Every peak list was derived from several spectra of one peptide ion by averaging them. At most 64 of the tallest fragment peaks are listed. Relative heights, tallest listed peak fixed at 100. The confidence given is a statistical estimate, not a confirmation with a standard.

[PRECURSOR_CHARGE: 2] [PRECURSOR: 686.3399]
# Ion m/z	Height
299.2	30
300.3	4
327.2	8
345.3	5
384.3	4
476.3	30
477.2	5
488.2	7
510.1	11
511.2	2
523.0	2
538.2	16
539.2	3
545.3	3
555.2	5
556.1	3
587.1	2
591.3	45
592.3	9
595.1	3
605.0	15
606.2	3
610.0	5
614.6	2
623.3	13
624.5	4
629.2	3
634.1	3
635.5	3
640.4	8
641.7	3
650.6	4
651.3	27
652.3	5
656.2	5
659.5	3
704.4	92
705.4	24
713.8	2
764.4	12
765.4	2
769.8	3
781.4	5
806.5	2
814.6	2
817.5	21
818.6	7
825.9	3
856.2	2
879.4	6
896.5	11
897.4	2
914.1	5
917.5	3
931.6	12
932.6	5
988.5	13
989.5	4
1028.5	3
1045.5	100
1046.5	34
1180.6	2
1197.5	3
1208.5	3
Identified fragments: 345.3 is y3; 476.3 is y4; 591.3 is y5; 704.4 is y6; 817.5 is y7; 931.6 is y8; 988.5 is y9; 1045.5 is y10; 605.0 is y11(2+); 384.3 is b3; 555.2 is b5; 781.4 is b7; 896.5 is b8; 1197.5 is b11; 1028.5 is y10-NH3; 538.2 is b5-NH3; 651.3 is b6-NH3; 764.4 is b7-NH3; 879.4 is b8-NH3; 1180.6 is b11-NH3; 299.2 is a2; 477.2 is y4+i; 539.2 is b5-NH3+i; 592.3 is y5+i; 652.3 is b6-NH3+i; 705.4 is y6+i; 765.4 is b7-NH3+i; 818.6 is y7+i; 897.4 is b8+i; 932.6 is y8+i; 989.5 is y9+i; 1046.5 is y10+i
Sequence: YYGGNILDMGLR
Chance of being right: 0.99
Other contenders: -
Bond coverage: 10 of 11 | Protein: Uncharacterized protein YddB (yddB, P31827) | Location: 508-519 | Taxon: Escherichia coli | Order not fixed by the main ion series: G10-L11

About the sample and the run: The analysed material came from Escherichia coli. Fragmentation | CID. Expect fragment mass errors of up to 0.5 m/z.